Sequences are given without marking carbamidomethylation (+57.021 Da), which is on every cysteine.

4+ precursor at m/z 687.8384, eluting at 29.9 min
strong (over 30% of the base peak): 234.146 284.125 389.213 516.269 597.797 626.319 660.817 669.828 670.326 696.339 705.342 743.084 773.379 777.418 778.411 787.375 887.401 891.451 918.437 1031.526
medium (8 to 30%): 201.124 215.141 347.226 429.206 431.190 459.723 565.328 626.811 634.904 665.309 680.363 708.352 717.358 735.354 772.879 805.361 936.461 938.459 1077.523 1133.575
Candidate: SVTENHHLIYGSAYVGENPDAFISK
How sure: 0.50
Close rivals: SVTENHHLIYGSAYVGENPDAFLSK (0.50)
Mass alone cannot separate the I and L versions.
Precursor neutral mass: 2747.324 Da
What each peak is, assuming the first: 201.124: VT internal | 234.146: y2 | 284.125: PDA internal | 347.226: y3 | 389.213: y7(2+) | 431.190: PDAF internal | 459.723: b8(2+) | 516.269: b9(2+) | 565.328: y5 | 597.797: b10(2+) | 626.319: b11(2+) | 660.817: b12-H2O(2+) | 669.828: b12(2+) | 670.326: y12(2+) | 680.363: y6 | 696.339: b13-H2O(2+) | 705.342: b13(2+) | 777.418: y7 | 805.361: b7 | 891.451: y8 | 918.437: b8 | 1031.526: b9 | 1077.523: y10

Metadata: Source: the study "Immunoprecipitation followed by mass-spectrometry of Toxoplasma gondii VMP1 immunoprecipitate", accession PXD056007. The origin of the sample is Toxoplasma gondii RH. Experimental condition: strain: RH TIR1; material: tachyzoites grown in human foreskin fibroblasts; genotype: parental (RHTIR1); treatment: no auxin (IAA); time: 48 h post-infection; extract: anti-HA immunoprecipitate. Protein cleavage by trypsin. Instrument used: Q Exactive HF. Fragmentation used: HCD.